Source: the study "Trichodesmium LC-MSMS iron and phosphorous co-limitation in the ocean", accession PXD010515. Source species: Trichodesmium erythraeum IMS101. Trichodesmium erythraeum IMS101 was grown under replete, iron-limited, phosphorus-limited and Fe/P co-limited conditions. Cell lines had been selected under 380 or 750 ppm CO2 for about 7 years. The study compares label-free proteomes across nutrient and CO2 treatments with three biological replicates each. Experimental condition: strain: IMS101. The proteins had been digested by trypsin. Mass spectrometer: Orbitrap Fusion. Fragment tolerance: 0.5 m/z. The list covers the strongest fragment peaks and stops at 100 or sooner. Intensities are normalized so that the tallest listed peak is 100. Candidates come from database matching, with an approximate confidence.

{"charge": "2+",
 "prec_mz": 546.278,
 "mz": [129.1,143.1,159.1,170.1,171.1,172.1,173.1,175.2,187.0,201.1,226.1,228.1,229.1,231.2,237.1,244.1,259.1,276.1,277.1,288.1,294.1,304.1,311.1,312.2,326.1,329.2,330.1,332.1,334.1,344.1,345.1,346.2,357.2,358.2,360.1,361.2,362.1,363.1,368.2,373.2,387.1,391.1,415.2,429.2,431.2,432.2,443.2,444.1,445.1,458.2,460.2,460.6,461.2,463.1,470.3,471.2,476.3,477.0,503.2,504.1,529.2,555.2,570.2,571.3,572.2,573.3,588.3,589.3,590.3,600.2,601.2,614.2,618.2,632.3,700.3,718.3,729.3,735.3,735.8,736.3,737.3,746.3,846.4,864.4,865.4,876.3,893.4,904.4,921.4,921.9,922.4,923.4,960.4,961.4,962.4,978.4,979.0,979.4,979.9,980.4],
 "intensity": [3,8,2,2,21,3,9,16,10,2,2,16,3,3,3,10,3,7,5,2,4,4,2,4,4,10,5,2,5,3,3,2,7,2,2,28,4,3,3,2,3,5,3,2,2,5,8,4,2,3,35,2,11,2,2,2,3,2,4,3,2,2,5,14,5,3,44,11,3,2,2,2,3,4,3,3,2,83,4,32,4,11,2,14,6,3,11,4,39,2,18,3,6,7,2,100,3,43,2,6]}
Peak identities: 175.2 is y1 +R; 304.1 is y2 +E; 361.2 is y3 +G; 460.2 is y4 +V; 588.3 is y5 +Q; 735.3 is y6 +F; 864.4 is y7 +E; 921.4 is y8 +G; 978.4 is y9 +G; 171.1 is b2 +LG; 228.1 is b3 +G; 357.2 is b4 +E; 632.3 is b6 +FQ; 344.1 is y3-NH3; 443.2 is y4-NH3; 570.2 is y5-H2O; 571.3 is y5-NH3; 718.3 is y6-NH3; 846.4 is y7-H2O; 960.4 is y9-H2O; 961.4 is y9-NH3; 614.2 is b6-H2O; 143.1 is a2; 329.2 is a4; 358.2 is b4 isotope; 362.1 is y3 isotope; 572.2 is y5-NH3 isotope; 589.3 is y5 isotope; 865.4 is y7 isotope; 962.4 is y9-NH3 isotope
Proposed peptide: LGGEFQVGER [very strong, 99%]
Chemical formula: C47H74N14O16; Calculated monoisotopic mass: 1090.5407 Da; Intensity explained: 60%; Neutral mass: 1090.541 Da; Residues whose order the peaks leave open: none